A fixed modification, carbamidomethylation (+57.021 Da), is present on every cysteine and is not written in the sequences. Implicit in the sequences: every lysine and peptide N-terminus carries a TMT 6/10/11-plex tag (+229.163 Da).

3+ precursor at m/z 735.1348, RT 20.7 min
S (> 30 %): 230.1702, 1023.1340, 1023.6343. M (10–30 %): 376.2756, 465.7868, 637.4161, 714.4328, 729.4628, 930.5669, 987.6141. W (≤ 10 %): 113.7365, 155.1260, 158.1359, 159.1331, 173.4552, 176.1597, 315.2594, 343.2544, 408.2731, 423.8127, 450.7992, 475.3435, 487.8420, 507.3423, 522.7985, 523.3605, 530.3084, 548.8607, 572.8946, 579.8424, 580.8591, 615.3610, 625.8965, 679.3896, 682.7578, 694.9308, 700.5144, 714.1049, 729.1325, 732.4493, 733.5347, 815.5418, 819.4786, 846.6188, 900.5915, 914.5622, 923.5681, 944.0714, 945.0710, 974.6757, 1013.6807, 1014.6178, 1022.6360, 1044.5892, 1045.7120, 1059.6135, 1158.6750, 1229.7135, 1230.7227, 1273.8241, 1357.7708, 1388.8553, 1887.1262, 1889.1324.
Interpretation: LKDDEVAQLKK
Probability: 0.99
PTMs: only the fixed ones | Formula: C88[13C]16H179N19[15N]4O27 | Calculated monoisotopic mass: 2202.3759 Da | Precursor error: +3.0 ppm | Cleavages seen: 10 of 10
Ions assigned:
376.28 → y1
733.53 → y2
846.62 → y3
423.81 → y3++
974.68 → y4
487.84 → y4++
1045.71 → y5
523.36 → y5++
572.89 → y6++
1273.82 → y7
637.42 → y7++
1388.86 → y8
694.93 → y8++
343.25 → b1
700.51 → b2
815.54 → b3
408.27 → b3++
930.57 → b4
465.79 → b4++
1059.61 → b5
530.31 → b5++
1158.68 → b6
579.84 → b6++
1229.71 → b7
615.36 → b7++
1357.77 → b8
679.39 → b8++
914.56 → b10++
315.26 → a1
729.13 → p-H2O+++
729.46 → p-NH3+++
230.17 → whole tag
1230.72 → b7 isotope

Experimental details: Sample organism: Homo sapiens. Sample conditions: material: sperm from semen; clinical group: normal. Peptides were produced with trypsin as the protease. Precursors were fragmented using HCD; instrument: Orbitrap Fusion.